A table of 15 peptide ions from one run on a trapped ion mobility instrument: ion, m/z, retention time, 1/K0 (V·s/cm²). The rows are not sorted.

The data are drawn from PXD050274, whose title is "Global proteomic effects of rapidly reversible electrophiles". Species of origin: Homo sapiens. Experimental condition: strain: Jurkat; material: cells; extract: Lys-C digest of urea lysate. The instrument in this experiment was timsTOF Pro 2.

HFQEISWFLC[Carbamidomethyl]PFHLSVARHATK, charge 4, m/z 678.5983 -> 1/K0 0.890, RT 39.7 min
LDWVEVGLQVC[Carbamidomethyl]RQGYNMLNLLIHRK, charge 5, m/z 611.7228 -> 1/K0 0.816, RT 56.0 min
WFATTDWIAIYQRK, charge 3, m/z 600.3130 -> 1/K0 0.843, RT 42.1 min
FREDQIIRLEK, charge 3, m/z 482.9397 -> 1/K0 0.756, RT 27.2 min
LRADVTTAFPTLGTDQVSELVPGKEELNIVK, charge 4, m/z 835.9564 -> 1/K0 1.081, RT 41.4 min
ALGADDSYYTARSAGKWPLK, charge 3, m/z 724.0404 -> 1/K0 0.965, RT 29.5 min
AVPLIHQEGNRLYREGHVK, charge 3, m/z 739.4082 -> 1/K0 0.912, RT 22.0 min
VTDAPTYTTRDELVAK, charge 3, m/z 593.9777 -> 1/K0 0.841, RT 24.3 min
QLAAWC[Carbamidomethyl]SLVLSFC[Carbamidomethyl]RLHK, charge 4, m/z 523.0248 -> 1/K0 0.773, RT 44.3 min
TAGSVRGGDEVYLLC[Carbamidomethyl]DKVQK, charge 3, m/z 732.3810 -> 1/K0 0.963, RT 27.5 min
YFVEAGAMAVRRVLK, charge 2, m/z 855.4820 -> 1/K0 1.144, RT 33.5 min
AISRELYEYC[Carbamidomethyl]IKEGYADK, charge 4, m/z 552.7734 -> 1/K0 0.833, RT 28.3 min
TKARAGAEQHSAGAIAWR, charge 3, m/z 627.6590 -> 1/K0 0.876, RT 14.7 min
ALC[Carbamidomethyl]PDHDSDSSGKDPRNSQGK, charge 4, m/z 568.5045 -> 1/K0 0.796, RT 13.5 min
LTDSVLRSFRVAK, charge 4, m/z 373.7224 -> 1/K0 0.731, RT 29.0 min